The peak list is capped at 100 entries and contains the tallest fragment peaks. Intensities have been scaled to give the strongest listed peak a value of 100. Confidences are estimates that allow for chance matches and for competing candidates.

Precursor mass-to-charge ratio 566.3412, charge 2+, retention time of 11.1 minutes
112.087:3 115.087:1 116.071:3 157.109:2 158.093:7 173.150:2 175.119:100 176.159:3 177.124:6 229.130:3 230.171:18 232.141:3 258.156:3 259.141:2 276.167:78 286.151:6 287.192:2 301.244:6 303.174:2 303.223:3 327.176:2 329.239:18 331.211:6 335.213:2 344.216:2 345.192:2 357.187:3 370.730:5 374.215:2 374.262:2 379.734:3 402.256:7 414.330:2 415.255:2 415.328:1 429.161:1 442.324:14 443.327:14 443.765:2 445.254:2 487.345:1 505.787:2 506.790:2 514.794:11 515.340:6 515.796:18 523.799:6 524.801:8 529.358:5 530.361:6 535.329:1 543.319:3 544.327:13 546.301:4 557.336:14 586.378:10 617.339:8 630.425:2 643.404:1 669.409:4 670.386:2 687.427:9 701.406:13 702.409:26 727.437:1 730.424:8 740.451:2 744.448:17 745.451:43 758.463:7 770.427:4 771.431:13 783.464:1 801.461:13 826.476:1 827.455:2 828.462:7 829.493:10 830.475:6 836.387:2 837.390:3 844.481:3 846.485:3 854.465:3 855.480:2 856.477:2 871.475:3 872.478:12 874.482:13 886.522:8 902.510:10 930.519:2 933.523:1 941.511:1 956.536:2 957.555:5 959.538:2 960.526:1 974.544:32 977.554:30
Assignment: [TMT6plex]-TALATAAGAR
Est. probability: 99%
Competing matches: none in contention
Modifications: a TMT 6/10/11-plex tag on the N-terminus
Precursor error: +6.0 ppm
Bond coverage: 9 of 9
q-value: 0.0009
Source protein: Sodium/potassium exporting P-type ATPase 1 (CHLRE_09g410050v5, A0A2K3DFK1)
Protein positions: 738-747
Protein's organism: Chlamydomonas reinhardtii
Fragment matches:
175.119,y1
374.215,y4
445.254,y5
546.301,y6
617.339,y7
730.424,y8
801.461,y9
402.256,b2
515.340,b3
586.378,b4
687.427,b5
758.463,b6
829.493,b7
886.522,b8
957.555,b9
157.109,y1-18
158.093,y1-17
229.130,y2-17
286.151,y3-17
357.187,y4-17
669.409,b5-18
740.451,b6-18
303.223,a1
374.262,a2
487.345,a3
557.336,p-18^2
112.087,immonium R-17
230.171,whole tag

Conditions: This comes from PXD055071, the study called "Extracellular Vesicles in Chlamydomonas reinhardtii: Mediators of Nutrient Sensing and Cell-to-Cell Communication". The sample is from Chlamydomonas reinhardtii. Cells grown in TAP or nitrogen-free TAP under continuous light at 25 °C; extracellular vesicles isolated from culture medium and proteins analysed by LC-MS/MS on an Orbitrap Fusion. The peptides come from proteins digested with trypsin. Peptides were fragmented with HCD and the spectra were recorded on Orbitrap Fusion.